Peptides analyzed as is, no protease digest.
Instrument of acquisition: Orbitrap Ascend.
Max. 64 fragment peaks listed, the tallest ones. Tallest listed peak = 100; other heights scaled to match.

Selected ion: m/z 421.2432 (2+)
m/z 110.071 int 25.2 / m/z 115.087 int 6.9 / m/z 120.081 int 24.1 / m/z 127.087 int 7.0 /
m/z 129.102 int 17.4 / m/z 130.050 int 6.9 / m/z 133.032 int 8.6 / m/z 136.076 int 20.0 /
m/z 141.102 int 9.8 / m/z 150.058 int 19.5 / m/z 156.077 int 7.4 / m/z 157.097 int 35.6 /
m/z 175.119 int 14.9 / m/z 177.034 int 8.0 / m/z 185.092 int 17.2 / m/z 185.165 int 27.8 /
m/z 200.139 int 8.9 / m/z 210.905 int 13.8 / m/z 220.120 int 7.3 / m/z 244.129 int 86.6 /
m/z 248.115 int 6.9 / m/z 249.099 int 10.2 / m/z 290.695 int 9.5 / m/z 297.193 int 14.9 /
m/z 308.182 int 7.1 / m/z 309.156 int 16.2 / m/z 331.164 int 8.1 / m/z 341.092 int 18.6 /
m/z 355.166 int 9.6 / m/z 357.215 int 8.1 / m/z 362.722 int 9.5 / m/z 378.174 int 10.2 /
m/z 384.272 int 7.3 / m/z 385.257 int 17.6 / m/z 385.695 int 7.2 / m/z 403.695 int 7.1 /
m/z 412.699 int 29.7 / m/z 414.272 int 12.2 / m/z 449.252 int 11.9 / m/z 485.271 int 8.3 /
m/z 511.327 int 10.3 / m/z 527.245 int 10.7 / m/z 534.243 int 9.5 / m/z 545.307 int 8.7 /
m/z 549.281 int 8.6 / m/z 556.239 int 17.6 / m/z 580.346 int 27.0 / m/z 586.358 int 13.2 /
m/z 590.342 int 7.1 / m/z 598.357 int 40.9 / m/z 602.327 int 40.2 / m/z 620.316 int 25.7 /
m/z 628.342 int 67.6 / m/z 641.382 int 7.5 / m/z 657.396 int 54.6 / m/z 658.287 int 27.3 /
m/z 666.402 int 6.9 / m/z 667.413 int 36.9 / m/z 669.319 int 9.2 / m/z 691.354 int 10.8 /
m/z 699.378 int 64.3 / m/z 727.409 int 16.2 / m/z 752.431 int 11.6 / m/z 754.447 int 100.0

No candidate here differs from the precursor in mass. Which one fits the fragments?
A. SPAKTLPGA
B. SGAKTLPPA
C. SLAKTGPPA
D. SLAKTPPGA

The answer is A. In terms of matched b and y ions, the counts are 9 for A, 2 for B, 2 for C and 4 for D.

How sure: 99%
Assigned peaks: 244.129 y3 | 357.215 y4 | 586.358 y6 | 657.396 y7 | 754.447 y8 | 185.092 b2 | 485.271 b5 | 598.357 b6 | 752.431 b8 | 580.346 b6-18 | 157.097 a2 | 297.193 internal PAK | 414.272 internal AKTL | 511.327 internal PAKTL